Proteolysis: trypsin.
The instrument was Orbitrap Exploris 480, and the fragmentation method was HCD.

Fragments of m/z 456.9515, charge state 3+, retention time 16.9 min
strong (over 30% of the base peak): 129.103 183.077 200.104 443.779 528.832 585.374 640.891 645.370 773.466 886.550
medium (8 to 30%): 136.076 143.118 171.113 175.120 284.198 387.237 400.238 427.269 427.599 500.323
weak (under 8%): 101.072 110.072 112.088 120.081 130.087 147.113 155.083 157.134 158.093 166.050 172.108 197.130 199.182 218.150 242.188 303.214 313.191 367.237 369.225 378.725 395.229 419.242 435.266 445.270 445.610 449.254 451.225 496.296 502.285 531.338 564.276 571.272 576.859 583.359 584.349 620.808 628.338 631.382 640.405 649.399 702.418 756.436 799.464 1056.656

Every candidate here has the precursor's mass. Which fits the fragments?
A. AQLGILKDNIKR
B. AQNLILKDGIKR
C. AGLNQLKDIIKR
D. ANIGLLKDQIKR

It is A, AQLGILKDNIKR. b and y ions matched in the spectrum: 14 for A, 5 for B, 3 for C and 3 for D.

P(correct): 99%
Fragment ions: 101.072 (imm. Q), 112.088 (imm. R-NH3), 143.118 (int(LG-CO)), 158.093 (y1-NH3), 171.113 (int(LG)), 172.108 (a2), 175.120 (y1), 183.077 (b2-NH3), 200.104 (b2), 242.188 (int(LK)), 284.198 (int(LGI)), 303.214 (y2), 313.191 (b3), 378.725 (y6-NH3 2+), 387.237 (y6 2+), 435.266 (y7-NH3 2+), 443.779 (y7 2+), 500.323 (y8 2+), 528.832 (y9 2+), 576.859 (y10-NH3 2+), 585.374 (y10 2+), 628.338 (y5-NH3), 640.405 (y11-H2O 2+), 640.891 (y11-NH3 2+), 645.370 (y5), 649.399 (y11 2+), 756.436 (y6-NH3), 773.466 (y6), 886.550 (y7), 1056.656 (y9)